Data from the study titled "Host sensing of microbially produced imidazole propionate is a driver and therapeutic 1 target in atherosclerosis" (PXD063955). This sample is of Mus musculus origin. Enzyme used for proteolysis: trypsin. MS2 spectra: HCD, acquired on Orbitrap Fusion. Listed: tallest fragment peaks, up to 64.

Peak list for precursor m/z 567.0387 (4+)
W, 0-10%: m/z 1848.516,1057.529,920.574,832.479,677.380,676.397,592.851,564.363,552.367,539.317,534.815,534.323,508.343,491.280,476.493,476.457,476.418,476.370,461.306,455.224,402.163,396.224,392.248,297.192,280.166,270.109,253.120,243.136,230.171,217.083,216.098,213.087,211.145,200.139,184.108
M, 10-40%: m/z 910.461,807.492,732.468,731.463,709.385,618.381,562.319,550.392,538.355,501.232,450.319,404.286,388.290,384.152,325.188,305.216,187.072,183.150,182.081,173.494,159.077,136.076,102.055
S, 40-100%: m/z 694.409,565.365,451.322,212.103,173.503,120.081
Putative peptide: DATNVGDEGGFAPNILENK[TMTpro]
Probability: 90%
Other possibilities: none in contention
Modifications: a TMTpro tag on K19; Calculated mass: 2264.1245 Da; Share of listed intensity explained: 45%; Protein match: Alpha-enolase (Eno1, P17182); Residues: 203-221; Taxon: Mus musculus
Ion assignments: y1 at 451.322, y2 at 565.365, y3 at 694.409, y4 at 807.492, y5 at 920.574, b2 at 187.072, b4 at 402.163, b5 at 501.232, y3-18 at 676.397, y3-17 at 677.380, y8-18^2 at 592.851, b3-18 at 270.109, b4-18 at 384.152, a2 at 159.077, PNI internal at 325.188, APNI internal at 396.224, immonium E at 102.055, immonium F at 120.081, cleaved tag at 305.216